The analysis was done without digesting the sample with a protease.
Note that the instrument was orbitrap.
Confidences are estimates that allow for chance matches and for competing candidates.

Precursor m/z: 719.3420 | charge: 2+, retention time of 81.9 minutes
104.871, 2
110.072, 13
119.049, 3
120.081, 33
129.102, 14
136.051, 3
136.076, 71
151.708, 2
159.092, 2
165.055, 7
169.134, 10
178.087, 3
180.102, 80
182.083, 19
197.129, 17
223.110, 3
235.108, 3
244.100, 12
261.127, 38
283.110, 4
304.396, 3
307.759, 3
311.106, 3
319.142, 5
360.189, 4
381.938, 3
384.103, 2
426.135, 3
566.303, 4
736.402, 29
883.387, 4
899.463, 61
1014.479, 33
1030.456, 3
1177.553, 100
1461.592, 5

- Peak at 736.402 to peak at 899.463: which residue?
  Taking the difference yields 163.061, in agreement with tyrosine (Y), residue mass 163.063.

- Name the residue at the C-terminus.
  It is tyrosine (Y).

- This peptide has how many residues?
  Residue count: 11.

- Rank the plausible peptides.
    IM(+15.99)YDYGLRDLY (prob. 0.99)

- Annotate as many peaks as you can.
  136.08	Y immonium
182.08	y1
197.13	b2-CH4SO
261.13	b2
283.11	internal-M(+15.99)Y-CO
311.11	internal-M(+15.99)Y
360.19	y6-NH3^2+
426.14	internal-M(+15.99)YD
736.40	y6
899.46	y7
1177.55	y9

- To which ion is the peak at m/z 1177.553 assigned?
  The signal at m/z 1177.553 corresponds to y9, namely the last 9 residues (YDYGLRDLY), charge 1+.

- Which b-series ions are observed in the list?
  b2.

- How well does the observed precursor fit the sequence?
  The error is +3.4 ppm, given a calculated m/z of 719.3396.